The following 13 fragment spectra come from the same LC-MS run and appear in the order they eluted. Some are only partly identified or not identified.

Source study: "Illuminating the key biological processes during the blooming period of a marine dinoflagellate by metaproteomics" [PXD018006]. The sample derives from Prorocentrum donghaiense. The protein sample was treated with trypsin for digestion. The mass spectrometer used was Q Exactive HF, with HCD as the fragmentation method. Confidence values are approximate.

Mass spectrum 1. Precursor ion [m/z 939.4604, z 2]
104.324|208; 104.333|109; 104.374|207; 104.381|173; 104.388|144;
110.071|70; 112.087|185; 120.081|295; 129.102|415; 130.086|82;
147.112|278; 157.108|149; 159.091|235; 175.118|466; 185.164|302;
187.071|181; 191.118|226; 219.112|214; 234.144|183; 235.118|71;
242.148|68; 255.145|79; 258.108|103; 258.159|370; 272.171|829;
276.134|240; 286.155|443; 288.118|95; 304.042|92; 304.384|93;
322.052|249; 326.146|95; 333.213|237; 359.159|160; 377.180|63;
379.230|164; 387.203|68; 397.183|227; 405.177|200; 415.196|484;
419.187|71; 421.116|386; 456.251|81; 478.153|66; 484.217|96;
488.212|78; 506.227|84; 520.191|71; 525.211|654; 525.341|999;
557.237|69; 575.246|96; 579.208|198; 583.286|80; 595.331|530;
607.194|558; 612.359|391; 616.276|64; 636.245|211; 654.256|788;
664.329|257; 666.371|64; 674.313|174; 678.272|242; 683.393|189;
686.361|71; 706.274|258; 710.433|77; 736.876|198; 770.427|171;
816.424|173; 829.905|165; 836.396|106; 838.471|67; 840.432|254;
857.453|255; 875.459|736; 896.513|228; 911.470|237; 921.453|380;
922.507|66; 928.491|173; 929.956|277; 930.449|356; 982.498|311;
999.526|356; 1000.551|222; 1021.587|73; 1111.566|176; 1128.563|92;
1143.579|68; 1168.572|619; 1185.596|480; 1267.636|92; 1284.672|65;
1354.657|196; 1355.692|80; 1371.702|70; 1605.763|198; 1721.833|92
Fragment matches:
112.09 immonium R-NH3
120.08 immonium F
157.11 y1-H2O
175.12 y1
191.12 a2
219.11 b2
255.15 y2-NH3
258.11 int(AGE)
272.17 y2
276.13 b3
288.12 int(GET)
377.18 a4
405.18 b4
488.21 b5-H2O
506.23 b5
575.25 b6-H2O
595.33 y5-NH3
612.36 y5
666.37 y6-NH3
674.31 b7-H2O
683.39 y6
686.36 y14++
736.88 y15++
770.43 y7
829.91 y17++
840.43 y8-NH3
857.45 y8
911.47 y9-NH3
928.49 y9
929.96 p-H2O++
930.45 p-NH3++
982.50 y10-NH3
999.53 y10
1111.57 y11-NH3
1128.56 y11
1168.57 y12-NH3
1185.60 y12
1267.64 y13-NH3
1284.67 y13
1354.66 y14-NH3
1371.70 y14
1605.76 b17
Candidates:
  FAGETSVGEAASSAPSRPR at M+1 (99%)
PTMs: none; Elemental formula: C78H125N25O29; Bond coverage: 15 of 18

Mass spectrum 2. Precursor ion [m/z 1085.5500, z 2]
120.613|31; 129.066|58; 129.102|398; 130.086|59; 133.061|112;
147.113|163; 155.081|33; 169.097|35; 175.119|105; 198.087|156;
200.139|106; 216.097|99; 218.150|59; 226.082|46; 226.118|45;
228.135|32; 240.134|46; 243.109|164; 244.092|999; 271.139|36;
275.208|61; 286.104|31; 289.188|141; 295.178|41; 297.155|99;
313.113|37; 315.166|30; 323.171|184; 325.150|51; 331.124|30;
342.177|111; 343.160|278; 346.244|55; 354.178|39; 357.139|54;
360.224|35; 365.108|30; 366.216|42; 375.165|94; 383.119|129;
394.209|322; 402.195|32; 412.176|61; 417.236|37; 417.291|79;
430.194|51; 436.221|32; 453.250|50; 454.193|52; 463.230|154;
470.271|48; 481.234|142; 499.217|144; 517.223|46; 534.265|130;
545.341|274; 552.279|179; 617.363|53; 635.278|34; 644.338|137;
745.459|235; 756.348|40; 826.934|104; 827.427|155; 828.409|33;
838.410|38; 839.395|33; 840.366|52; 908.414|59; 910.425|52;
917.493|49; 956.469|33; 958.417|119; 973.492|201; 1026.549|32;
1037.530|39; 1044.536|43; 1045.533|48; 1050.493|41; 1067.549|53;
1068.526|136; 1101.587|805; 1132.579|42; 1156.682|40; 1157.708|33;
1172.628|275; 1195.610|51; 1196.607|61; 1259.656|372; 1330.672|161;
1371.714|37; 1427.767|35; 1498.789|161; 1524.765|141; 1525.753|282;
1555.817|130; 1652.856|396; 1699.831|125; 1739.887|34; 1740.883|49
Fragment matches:
129.07 int(GA)
129.10 y1-H2O
130.09 y1-NH3
147.11 y1
155.08 int(PG)
169.10 int(PA)
200.14 int(AK)
216.10 a2
226.08 b2-H2O
226.12 int(GPA)
228.14 int(QV)
240.13 int(PAA)
244.09 b2
271.14 int(GAAA)
275.21 y2
297.16 int(GPAA)
315.17 a3
323.17 int(PGPA)
325.15 b3-H2O
343.16 b3
346.24 y3
357.14 int(PSGD)
394.21 int(PGPAA)
402.20 a4
412.18 b4-H2O
430.19 b4
499.22 b5-H2O
517.22 b5
545.34 y6
745.46 y8
826.93 y19++
839.40 b9
910.43 b10
917.49 y10
1050.49 b12-H2O
1101.59 y12
1172.63 y13
1259.66 y14
1498.79 y17
1555.82 y18
1652.86 y19
1739.89 y20
1740.88 y20 iso1
Candidates:
  N[Deamidated]QVSSPGPAASAPSGDSIGAAAKK at M+1 (80%)
  NQ[Deamidated]VSSPGPAASAPSGDSIGAAAKK at M+1 (10%)

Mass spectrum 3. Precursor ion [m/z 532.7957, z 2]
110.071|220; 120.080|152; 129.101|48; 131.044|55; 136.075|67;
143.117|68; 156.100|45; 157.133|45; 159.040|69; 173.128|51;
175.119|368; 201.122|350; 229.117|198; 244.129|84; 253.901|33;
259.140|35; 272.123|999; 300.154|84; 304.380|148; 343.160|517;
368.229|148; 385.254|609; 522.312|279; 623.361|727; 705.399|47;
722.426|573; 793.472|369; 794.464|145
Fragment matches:
110.07 immonium H
131.04 a1
159.04 b1
173.13 int(VT-CO)
175.12 y1
201.12 int(VT)
244.13 a2
272.12 b2
343.16 b3
368.23 y3-NH3
385.25 y3
522.31 y4
623.36 y5
705.40 y6-NH3
722.43 y6
793.47 y7
Candidates:
  [Carbamyl]-DLAVTHPIR (90%)
PTMs: carbamylation on the N-terminus; Elemental formula: C46H77N15O14; Bond coverage: 7 of 8

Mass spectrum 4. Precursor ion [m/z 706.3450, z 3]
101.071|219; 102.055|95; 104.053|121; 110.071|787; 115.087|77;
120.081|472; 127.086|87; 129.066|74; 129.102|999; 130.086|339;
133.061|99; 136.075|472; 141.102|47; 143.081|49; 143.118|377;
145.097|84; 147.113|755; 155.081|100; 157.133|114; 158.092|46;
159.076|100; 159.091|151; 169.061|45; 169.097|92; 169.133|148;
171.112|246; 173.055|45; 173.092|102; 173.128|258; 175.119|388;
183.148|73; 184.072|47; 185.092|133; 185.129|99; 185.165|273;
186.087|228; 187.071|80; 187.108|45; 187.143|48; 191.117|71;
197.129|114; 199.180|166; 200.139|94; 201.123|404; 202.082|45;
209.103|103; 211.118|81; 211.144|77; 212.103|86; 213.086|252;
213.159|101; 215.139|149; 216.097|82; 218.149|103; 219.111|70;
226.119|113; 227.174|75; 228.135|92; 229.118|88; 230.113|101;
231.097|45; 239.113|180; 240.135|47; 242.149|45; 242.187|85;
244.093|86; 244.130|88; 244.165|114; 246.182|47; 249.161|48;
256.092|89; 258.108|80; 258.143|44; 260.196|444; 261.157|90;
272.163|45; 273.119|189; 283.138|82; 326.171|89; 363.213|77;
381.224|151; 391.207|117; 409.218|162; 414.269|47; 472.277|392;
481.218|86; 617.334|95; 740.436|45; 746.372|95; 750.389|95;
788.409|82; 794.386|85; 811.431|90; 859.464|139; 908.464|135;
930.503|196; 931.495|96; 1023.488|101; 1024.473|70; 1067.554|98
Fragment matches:
101.07 immonium Q
102.06 immonium E
104.05 immonium M
110.07 immonium H
120.08 immonium F
129.10 y1-H2O
130.09 y1-NH3
143.12 a2
147.11 y1
171.11 b2
242.19 y2-H2O
244.09 int(ADG)
244.17 a3
260.20 y2
272.16 b3
326.17 int(PDL)
381.22 a4
391.21 b4-H2O
409.22 b4
472.28 y4
750.39 y6
908.46 y8
1023.49 y9
Candidates:
  GLTHPMKQEADGTFMPDLK at M+1 (98%)
PTMs: none; Elemental formula: C92H146N24O29S2; Bond coverage: 9 of 18

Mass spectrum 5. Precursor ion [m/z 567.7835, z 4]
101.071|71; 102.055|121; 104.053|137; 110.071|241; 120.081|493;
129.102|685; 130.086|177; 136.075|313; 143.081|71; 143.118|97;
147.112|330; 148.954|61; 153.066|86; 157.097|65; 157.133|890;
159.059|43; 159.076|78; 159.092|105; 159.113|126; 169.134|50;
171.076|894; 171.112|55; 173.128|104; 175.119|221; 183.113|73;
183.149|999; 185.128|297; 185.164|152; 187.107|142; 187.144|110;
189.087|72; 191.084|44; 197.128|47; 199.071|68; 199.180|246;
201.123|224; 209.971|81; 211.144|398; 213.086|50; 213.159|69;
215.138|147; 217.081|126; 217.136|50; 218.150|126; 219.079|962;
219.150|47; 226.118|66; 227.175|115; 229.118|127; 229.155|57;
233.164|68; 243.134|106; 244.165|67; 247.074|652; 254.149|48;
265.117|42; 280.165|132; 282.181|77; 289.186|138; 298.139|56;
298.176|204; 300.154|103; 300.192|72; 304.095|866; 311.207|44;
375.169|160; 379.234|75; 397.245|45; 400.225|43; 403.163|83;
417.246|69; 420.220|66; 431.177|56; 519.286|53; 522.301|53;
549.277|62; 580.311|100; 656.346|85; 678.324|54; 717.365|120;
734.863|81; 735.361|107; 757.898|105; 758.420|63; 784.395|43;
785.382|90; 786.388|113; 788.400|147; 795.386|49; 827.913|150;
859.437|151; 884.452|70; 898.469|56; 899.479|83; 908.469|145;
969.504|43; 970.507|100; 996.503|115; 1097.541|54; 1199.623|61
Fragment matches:
101.07 immonium Q
102.06 immonium E
104.05 immonium M
110.07 immonium H
129.10 y1-H2O
130.09 y1-NH3
136.08 immonium Y
147.11 y1
201.12 y2-NH3
218.15 y2
219.08 a2
247.07 b2
254.15 int(GVP)
280.17 int(PLS-H2O)
282.18 int(LSV-H2O)
289.19 y3
298.18 int(PLS)
300.19 int(LSV)
304.10 b3
375.17 a4
397.25 int(VPLS)
400.23 y4-NH3
403.16 b4
417.25 y4
549.28 y10++
580.31 y5
678.32 y12++
717.37 y6
734.86 y13++
735.36 y13++ iso1
784.40 y14++
788.40 y7
827.91 y15++
859.44 y8
884.45 y16++
996.50 y9
1097.54 y10
Candidates:
  DMGVPLSVLEQ[Deamidated]THAAHYQAAK at M+1 (90%)
PTMs: deamidation on Q11; Elemental formula: C99H155N27O32S; Bond coverage: 18 of 20

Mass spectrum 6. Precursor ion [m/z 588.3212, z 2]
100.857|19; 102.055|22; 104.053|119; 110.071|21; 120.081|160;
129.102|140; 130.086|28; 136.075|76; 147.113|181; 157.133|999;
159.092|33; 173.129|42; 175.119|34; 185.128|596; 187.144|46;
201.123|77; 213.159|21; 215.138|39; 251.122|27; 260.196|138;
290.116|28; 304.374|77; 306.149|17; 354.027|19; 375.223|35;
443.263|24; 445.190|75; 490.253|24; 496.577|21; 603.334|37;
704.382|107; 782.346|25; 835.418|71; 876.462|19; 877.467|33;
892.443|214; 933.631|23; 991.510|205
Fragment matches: -
Candidates: unknown

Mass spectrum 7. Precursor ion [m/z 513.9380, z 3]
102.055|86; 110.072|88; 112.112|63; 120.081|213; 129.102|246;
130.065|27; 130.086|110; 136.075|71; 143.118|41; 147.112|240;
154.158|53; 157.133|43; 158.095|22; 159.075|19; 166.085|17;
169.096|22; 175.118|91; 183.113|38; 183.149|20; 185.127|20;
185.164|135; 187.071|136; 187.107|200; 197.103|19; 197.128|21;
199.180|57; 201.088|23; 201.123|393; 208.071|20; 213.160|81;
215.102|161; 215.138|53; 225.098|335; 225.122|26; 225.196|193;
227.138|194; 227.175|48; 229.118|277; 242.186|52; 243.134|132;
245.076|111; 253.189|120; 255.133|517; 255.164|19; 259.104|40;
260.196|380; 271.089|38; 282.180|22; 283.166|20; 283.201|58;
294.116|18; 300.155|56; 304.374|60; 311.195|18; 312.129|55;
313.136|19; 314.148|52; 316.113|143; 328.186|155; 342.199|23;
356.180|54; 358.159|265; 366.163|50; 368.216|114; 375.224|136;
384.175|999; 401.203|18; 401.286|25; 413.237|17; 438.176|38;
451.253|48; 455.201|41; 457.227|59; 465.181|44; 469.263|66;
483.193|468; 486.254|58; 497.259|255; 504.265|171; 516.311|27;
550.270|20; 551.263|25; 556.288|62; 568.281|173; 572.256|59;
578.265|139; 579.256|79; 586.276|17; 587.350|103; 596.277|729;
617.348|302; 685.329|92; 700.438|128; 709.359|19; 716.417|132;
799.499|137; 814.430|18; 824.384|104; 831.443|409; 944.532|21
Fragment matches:
102.06 immonium E
110.07 immonium H
129.10 y1-H2O
130.09 y1-NH3
147.11 y1
242.19 y2-H2O
260.20 y2
328.19 int(LDV)
342.20 int(ILD)
358.16 int(LED)
375.22 y3
455.20 a5
457.23 int(DVLE)
465.18 b5-H2O
483.19 b5
486.25 y4-H2O
504.27 y4
568.28 a6
578.27 b6-H2O
596.28 b6
617.35 y5
709.36 b7
716.42 y6
824.38 b8
831.44 y7
944.53 y8
Candidates:
  [Carbamyl]-THSGGILDVLEDLK (90%)
PTMs: carbamylation on the N-terminus; Elemental formula: C66H110N18O24; Bond coverage: 9 of 13

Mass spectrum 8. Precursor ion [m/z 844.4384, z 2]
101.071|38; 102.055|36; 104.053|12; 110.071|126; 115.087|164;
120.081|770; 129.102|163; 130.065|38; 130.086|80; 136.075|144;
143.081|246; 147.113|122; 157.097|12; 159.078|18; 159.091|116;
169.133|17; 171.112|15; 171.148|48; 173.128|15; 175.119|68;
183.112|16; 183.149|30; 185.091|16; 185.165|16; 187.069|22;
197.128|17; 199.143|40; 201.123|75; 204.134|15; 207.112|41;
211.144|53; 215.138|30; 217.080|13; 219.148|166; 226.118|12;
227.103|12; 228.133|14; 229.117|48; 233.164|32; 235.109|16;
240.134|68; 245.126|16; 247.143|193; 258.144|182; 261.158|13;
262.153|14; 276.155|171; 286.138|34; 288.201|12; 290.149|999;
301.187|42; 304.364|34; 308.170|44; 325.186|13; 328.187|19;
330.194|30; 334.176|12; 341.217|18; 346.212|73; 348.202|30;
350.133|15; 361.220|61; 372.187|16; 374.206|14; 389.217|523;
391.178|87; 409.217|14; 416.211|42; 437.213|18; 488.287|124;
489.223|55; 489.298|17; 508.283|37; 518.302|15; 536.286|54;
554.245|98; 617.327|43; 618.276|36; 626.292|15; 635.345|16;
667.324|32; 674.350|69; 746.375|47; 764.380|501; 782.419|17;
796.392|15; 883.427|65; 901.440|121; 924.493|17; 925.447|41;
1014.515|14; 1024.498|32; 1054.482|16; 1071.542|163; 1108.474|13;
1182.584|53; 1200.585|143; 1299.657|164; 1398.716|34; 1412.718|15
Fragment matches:
102.06 immonium E
110.07 immonium H
115.09 a1
120.08 immonium F
129.10 y1-H2O
130.09 y1-NH3
136.08 immonium Y
143.08 b1
147.11 y1
159.08 int(EG-CO)
171.11 int(GL)
171.15 int(VV-CO)
183.15 int(PI-CO)
187.07 int(EG)
199.14 int(VV)
201.12 int(VE-CO)
211.14 int(PI)
219.15 int(FV-CO)
229.12 int(VE)
247.14 int(FV)
258.14 y2-H2O
262.15 a2
276.16 y2
286.14 int(VEG)
290.15 b2
308.17 int(GLH)
328.19 int(VVE)
346.21 int(FVV)
348.20 int(LHP)
361.22 a3
374.21 int(PIY)
389.22 b3
391.18 y3
437.21 int(EGLH)
488.29 b4
554.25 y4
617.33 b5
618.28 int(PIYDE)
667.32 y5
674.35 b6
746.38 y6-H2O
764.38 y6
883.43 y7-H2O
901.44 y7
924.49 b8
1014.52 y8
1071.54 y9
1182.58 y10-H2O
1200.59 y10
1299.66 y11
1398.72 y12
1412.72 b12
Candidates:
  [Carbamyl]-VFVVEGLHPIYDEK (90%)
PTMs: carbamylation on the N-terminus; Elemental formula: C79H118N18O23; Bond coverage: 13 of 13

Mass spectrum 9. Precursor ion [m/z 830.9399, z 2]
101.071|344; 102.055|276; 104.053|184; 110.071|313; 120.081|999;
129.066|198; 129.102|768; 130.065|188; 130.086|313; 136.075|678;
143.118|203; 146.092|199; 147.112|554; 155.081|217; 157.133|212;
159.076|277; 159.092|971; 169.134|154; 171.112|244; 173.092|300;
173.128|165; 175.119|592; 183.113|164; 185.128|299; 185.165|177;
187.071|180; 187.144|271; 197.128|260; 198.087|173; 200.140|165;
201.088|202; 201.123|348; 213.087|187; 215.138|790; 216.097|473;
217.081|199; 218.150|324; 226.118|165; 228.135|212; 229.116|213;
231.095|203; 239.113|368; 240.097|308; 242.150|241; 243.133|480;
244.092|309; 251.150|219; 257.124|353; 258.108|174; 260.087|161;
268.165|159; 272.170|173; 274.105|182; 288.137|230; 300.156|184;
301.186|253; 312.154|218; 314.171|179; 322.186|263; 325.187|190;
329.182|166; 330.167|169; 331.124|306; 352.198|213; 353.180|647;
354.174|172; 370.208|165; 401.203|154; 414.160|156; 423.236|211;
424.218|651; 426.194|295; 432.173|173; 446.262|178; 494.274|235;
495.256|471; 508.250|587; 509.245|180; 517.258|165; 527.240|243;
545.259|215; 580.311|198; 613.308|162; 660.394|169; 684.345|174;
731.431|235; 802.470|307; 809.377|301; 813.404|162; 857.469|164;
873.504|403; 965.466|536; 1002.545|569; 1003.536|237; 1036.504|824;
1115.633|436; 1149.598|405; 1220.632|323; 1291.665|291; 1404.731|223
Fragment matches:
102.06 immonium E
129.10 y1-H2O
130.09 y1-NH3
147.11 y1
159.08 b2
198.09 b3-H2O
200.14 y2-H2O
201.12 y2-NH3
216.10 b3
218.15 y2
331.12 b4
414.16 b5-H2O
432.17 b5
446.26 y4
517.26 a6
545.26 b6
660.39 y6
731.43 y7
802.47 y8
873.50 y9
1002.55 y10
1115.63 y11
Candidates:
  ASGDTLLEAAATLDLAK at M+1 (99%)
PTMs: none; Elemental formula: C71H122N18O27; Bond coverage: 13 of 16

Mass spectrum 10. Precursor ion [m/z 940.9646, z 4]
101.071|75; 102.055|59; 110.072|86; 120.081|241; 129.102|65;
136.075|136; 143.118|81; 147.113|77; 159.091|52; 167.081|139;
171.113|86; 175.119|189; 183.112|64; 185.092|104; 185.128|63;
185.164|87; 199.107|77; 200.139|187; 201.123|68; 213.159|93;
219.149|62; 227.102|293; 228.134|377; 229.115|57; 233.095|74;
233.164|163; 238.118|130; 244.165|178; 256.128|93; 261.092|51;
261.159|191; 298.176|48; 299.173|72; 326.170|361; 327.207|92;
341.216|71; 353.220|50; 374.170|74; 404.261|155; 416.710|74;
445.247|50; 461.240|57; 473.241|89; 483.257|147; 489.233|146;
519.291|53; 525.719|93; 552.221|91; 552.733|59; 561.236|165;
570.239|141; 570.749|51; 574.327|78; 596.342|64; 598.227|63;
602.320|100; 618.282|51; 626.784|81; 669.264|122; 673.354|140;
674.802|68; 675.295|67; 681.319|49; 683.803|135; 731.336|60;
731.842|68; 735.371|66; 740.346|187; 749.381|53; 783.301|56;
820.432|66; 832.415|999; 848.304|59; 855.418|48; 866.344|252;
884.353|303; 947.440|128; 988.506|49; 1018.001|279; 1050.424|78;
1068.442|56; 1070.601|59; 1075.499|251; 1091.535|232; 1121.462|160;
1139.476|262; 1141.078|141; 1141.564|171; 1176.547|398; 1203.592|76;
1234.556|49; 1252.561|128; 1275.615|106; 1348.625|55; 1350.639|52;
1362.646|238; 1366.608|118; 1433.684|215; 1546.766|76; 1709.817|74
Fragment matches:
102.06 a1
110.07 immonium H
120.08 immonium F
136.08 immonium Y
167.08 int(SP-H2O)
175.12 y1
183.11 int(VT-H2O)
185.09 int(SP)
185.13 int(AL)
185.16 int(IV-CO)
199.11 int(PE-CO)
200.14 int(LN-CO)
201.12 int(VT)
213.16 int(IV)
227.10 int(PE)
228.13 int(LN)
233.10 a2
238.12 int(PSA-H2O)
256.13 int(PSA)
261.09 b2
299.17 int(ALN)
326.17 int(PEV)
341.22 int(LNI)
374.17 int(FPE)
404.26 y3
416.71 y7++
473.24 int(VFPE)
483.26 int(PSALN)
489.23 int(PEVY)
519.29 y4
525.72 b11-H2O++
561.24 b12-H2O++
570.24 b12++
596.34 int(PSALNI)
602.32 int(PEVYL)
626.78 b13++
673.35 int(PEVYLA)
674.80 b14-H2O++
675.30 b14-NH3++
683.80 b14++
731.34 b15-H2O++
731.84 b15-H2O++ iso1
740.35 b15++
832.42 y7
855.42 y16++
866.34 b9-H2O
884.35 b9
947.44 y8
988.51 y28+++
1018.00 y19++
1050.42 b11-H2O
1068.44 b11
1075.50 y10
1091.54 y20++
1121.46 b12-H2O
1139.48 b12
1141.08 y21++
1176.55 y11
1234.56 b13-H2O
1252.56 b13
1275.62 y12
1362.65 y13
1366.61 b14
1433.68 y14
1546.77 y15
1709.82 y16
Candidates:
  EMAAHAEGSPSALNIVFPEVYLASVTGADPSEDTKR at M+1 (99%)
PTMs: none; Elemental formula: C163H255N43O57S; Bond coverage: 22 of 35

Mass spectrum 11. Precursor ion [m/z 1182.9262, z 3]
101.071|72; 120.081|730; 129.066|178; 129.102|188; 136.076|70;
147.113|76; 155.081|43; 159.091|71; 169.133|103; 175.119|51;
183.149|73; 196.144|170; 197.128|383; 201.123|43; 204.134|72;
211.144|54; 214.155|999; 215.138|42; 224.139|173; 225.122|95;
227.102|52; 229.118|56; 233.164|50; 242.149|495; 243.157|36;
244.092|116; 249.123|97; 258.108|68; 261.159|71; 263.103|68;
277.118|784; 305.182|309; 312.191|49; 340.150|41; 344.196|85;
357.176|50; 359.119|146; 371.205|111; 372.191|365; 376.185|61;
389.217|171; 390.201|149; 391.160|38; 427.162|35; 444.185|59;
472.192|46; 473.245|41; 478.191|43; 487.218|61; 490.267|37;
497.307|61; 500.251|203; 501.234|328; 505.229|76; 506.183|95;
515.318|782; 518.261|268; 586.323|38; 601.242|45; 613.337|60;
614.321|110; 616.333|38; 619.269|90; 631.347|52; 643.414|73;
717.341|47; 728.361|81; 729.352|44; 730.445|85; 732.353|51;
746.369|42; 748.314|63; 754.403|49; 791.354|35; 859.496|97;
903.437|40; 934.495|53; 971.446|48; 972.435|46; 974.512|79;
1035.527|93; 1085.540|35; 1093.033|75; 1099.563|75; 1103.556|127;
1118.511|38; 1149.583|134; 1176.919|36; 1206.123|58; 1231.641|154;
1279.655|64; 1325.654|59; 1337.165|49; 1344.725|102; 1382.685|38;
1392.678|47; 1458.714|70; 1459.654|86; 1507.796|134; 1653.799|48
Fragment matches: -
Candidates: unassigned

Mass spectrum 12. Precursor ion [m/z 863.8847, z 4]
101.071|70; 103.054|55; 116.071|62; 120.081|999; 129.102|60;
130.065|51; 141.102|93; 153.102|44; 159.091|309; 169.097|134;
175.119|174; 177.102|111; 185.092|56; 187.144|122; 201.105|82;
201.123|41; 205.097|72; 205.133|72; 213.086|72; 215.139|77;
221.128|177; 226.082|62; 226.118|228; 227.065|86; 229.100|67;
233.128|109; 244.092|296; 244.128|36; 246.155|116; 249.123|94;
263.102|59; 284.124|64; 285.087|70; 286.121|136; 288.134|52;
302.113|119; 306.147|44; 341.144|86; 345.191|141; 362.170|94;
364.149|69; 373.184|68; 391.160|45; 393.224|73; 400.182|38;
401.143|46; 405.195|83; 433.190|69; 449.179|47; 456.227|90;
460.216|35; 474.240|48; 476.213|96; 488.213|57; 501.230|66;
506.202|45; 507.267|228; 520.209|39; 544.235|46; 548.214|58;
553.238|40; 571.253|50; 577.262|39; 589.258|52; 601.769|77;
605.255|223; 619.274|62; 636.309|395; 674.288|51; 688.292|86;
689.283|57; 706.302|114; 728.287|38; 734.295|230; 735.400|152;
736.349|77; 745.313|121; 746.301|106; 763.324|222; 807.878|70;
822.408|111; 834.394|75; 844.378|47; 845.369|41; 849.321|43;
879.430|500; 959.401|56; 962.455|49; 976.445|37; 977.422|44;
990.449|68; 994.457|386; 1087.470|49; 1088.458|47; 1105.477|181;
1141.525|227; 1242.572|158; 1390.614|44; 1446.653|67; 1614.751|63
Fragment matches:
101.07 immonium Q
120.08 immonium F
141.10 int(PA-CO)
159.09 immonium W
169.10 int(PA)
175.12 y1
177.10 int(GF-CO)
185.09 int(DP-CO)
201.11 int(PM-CO)
205.10 int(GF)
213.09 int(DP)
221.13 int(FT-CO)
226.08 int(NE-H2O)
226.12 int(PAG)
229.10 int(PM)
244.09 int(NE)
244.13 int(GSV)
246.16 y2
249.12 int(FT)
263.10 int(FD)
284.12 int(DPA)
286.12 int(PMG)
302.11 int(WD)
341.14 int(QDP)
362.17 b3
364.15 int(TFD)
373.18 int(PAGF)
391.16 int(ENF)
393.22 y3
400.18 int(GVQD)
433.19 int(PMGF)
449.18 int(FWD)
476.21 b4
506.20 int(GFWD)
507.27 y4
577.26 a5
605.26 b5
636.31 y5
688.29 b6-H2O
689.28 b6-NH3
706.30 b6
734.30 int(PMGFWD)
745.31 b7-H2O
746.30 b7-NH3
763.32 b7
807.88 y15++
822.41 y7
844.38 b8-H2O
845.37 b8-NH3
879.43 y8
962.46 a9
976.45 y9-H2O
977.42 y9-NH3
990.45 b9
994.46 y9
1087.47 b10-H2O
1088.46 b10-NH3
1105.48 b10
1141.53 y10
1242.57 y11
1446.65 y13
1614.75 y15
Candidates:
  AFE[Methyl]NETGVQDPMGFWDPAGFTFDGSVENFAR (60%)
  another sequence or form (40%)

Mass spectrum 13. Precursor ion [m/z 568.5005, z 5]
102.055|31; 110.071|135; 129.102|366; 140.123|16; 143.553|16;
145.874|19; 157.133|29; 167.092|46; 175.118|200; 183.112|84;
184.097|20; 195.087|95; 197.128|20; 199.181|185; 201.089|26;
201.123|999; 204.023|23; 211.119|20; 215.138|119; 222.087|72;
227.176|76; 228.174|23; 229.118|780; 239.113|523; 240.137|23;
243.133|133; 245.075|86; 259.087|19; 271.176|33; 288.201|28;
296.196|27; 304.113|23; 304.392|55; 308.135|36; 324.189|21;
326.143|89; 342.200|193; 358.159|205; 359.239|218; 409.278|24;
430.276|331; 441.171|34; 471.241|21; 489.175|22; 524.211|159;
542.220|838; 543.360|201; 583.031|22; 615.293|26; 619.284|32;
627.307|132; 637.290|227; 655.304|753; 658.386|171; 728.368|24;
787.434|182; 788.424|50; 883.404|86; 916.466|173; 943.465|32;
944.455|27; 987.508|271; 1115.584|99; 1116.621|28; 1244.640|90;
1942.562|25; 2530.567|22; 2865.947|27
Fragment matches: -
Candidates: no peptide assigned